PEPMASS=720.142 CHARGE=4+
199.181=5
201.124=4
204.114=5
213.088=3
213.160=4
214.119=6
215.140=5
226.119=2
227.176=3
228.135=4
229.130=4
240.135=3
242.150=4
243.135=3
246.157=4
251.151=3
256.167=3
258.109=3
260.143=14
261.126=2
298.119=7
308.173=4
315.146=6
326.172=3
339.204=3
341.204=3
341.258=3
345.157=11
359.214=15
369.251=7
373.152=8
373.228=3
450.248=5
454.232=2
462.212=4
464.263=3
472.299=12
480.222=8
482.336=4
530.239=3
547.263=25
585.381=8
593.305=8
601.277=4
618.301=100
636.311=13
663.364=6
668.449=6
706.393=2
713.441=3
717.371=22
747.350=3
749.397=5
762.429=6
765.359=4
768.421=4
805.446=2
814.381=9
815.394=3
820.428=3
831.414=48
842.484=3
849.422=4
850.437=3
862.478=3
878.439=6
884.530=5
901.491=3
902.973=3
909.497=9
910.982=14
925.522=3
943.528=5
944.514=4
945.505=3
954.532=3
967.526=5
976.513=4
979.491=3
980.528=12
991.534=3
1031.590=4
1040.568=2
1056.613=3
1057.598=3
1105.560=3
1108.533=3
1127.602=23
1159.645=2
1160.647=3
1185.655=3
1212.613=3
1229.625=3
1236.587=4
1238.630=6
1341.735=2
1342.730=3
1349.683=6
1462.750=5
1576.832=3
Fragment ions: none made
Best candidate: unassigned
Precursor neutral mass: 2876.539 Da

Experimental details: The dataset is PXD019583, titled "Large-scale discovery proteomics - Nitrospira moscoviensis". The material is from Nitrospira moscoviensis. Sample conditions: strain: M-1; genome: NZ_CP011801.1; material: cells; medium: NOB mineral salts medium with nitrite; setting: membrane bioreactor, steady state; extract: membrane protein fraction (DDM solubilised). Enzymatic digestion was performed using trypsin. Measurements were performed with Q Exactive as the instrument.